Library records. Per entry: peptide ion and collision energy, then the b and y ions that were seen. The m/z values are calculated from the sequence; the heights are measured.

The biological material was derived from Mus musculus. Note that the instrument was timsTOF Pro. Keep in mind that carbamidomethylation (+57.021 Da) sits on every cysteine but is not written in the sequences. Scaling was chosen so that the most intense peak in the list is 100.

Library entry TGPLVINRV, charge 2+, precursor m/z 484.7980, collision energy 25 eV
369.213	12	b4
388.230	21	y3
468.282	21	b5
501.314	100	y4
581.366	12	b6
600.383	100	y5
695.409	1	b7
713.467	52	y6
810.520	21	y7
851.510	5	b8
867.541	6	y8

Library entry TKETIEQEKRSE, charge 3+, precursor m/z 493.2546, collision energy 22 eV
351.687	7	b6++
359.193	8	b3
388.698	7	y6++
391.194	9	y3
415.716	7	b7++
453.220	8	y7++
460.240	10	b4
480.238	6	b8++
509.762	15	y8++
519.289	18	y4
560.286	23	y9++
573.324	4	b5
624.807	100	y10++
648.331	18	y5
688.854	20	y11++
702.367	8	b6
776.390	18	y6
830.425	5	b7
905.432	12	y7
959.468	2	b8
1018.516	3	y8

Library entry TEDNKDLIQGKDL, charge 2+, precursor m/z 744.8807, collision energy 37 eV
346.124	42	b3
375.224	88	y3
432.245	96	y4
460.167	49	b4
560.304	90	y5
588.262	66	b5
673.388	74	y6
703.289	72	b6
786.472	43	y7
816.373	54	b7
901.499	40	y8
929.457	100	b8
1029.594	53	y9
1057.516	67	b9

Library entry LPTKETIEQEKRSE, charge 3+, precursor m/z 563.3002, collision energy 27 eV
312.192	51	b3
388.698	42	y6++
391.194	57	y3
440.287	34	b4
453.220	56	y7++
509.762	51	y8++
519.289	99	y4
520.785	55	b9++
624.807	29	y10++
648.331	30	y5
670.377	12	b6
688.854	76	y11++
739.378	41	y12++
776.390	26	y6
783.461	49	b7
787.905	100	y13++
905.432	35	y7
912.504	30	b8
1018.516	18	y8

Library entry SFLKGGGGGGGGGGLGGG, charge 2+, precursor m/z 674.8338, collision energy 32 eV
348.192	65	b3
417.209	43	y6
531.252	67	y8
533.308	35	b5
590.330	38	b6
647.351	36	b7
702.317	80	y11
704.373	39	b8
759.338	45	y12
761.394	39	b9
818.416	20	b10
873.381	9	y14
875.437	84	b11
932.458	35	b12
989.480	84	b13
1001.476	100	y15
1046.501	69	b14

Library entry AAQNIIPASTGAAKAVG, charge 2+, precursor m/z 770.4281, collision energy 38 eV
374.240	26	y4
385.183	33	b4
498.267	100	b5
573.336	13	y7
611.351	45	b6
674.383	27	y8
708.404	19	b7
761.415	32	y9
779.441	19	b8
832.452	39	y10
866.473	29	b9
929.505	57	y11
1042.589	33	y12

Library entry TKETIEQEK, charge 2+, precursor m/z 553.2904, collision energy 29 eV
359.193	66	b3
404.214	70	y3
460.240	19	b4
533.257	43	y4
573.324	49	b5
646.341	47	y5
747.388	37	y6
830.425	14	b7
876.431	100	y7
959.468	26	b8

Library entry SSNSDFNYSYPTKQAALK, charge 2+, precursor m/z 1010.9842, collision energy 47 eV
402.271	97	y4
491.173	100	b5
658.425	58	y6
752.285	32	b7
856.525	75	y8
915.348	26	b8
1002.380	71	b9
1019.588	14	y9

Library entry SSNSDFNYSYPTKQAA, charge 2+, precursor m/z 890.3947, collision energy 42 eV
376.146	28	b4
417.246	49	y4
491.173	25	b5
518.293	38	y5
615.346	100	y6
638.242	28	b6
752.285	10	b7
778.409	58	y7
865.441	5	y8
915.348	29	b8
1002.380	28	b9
1028.505	26	y9

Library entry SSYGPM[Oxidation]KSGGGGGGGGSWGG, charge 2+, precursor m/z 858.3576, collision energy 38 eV
463.194	65	y5
520.215	32	y6
577.237	50	y7
634.258	54	y8
639.244	75	b6
691.279	82	y9
748.301	82	y10
767.339	12	b7
805.322	29	y11
854.371	57	b8
862.344	71	y12
949.376	36	y13
1025.436	57	b11
1077.471	100	y14
1082.457	58	b12

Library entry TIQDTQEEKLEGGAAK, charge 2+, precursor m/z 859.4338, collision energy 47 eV
343.198	100	b3
346.208	36	y4
403.230	72	y5
532.273	61	y6
645.357	47	y7
687.331	42	b6
773.452	50	y8
816.373	74	b7
902.494	10	y9
945.416	10	b8
1031.537	27	y10

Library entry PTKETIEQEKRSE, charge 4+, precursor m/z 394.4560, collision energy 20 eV
327.203	69	b3
391.194	19	y3
453.220	100	y7++
509.762	50	y8++
519.289	56	y4
557.293	27	b5
560.286	8	y9++
624.807	77	y10++
648.331	88	y5
688.854	45	y11++
776.390	10	y6
905.432	17	y7
1018.516	28	y8